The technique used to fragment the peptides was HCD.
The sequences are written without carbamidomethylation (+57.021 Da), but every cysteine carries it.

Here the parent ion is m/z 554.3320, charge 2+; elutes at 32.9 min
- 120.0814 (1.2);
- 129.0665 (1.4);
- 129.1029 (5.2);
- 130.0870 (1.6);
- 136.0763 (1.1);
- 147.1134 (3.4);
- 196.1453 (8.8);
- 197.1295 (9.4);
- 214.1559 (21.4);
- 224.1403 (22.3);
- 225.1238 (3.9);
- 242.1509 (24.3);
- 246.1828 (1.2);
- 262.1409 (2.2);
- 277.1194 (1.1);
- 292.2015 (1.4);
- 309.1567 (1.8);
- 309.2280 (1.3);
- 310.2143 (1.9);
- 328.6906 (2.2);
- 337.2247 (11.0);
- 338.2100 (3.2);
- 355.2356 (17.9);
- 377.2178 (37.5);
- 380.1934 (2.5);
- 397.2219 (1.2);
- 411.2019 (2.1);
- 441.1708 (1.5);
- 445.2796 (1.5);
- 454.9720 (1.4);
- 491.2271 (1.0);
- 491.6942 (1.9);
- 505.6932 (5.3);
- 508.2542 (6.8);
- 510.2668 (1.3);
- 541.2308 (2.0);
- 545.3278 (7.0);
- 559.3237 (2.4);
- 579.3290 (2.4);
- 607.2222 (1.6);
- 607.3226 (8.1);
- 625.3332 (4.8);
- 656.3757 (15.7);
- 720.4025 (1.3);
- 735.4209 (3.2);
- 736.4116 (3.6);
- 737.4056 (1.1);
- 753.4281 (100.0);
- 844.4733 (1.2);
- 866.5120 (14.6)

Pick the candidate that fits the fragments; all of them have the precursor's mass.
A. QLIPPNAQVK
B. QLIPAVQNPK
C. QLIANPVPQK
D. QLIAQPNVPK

Answer: A
The counts of b and y ions that match are 11 for A, 8 for B, 6 for C and 6 for D.

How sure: high
Labelled peaks: y1-H2O = 129.1029 | y1-NH3 = 130.0870 | y1 = 147.1134 | a2 = 214.1559 | b2-H2O = 224.1403 | b2-NH3 = 225.1238 | b2 = 242.1509 | y2 = 246.1828 | int. PPN = 309.1567 | y6++ = 328.6906 | b3-H2O = 337.2247 | b3-NH3 = 338.2100 | b3 = 355.2356 | y7++ = 377.2178 | int. PPNA = 380.1934 | int. PNAQ = 411.2019 | y4 = 445.2796 | int. PPNAQ = 508.2542 | int. PNAQV = 510.2668 | p-H2O++ = 545.3278 | y5 = 559.3237 | int. PPNAQV = 607.3226 | y6 = 656.3757 | y7 = 753.4281 | b8-H2O = 844.4733 | y8 = 866.5120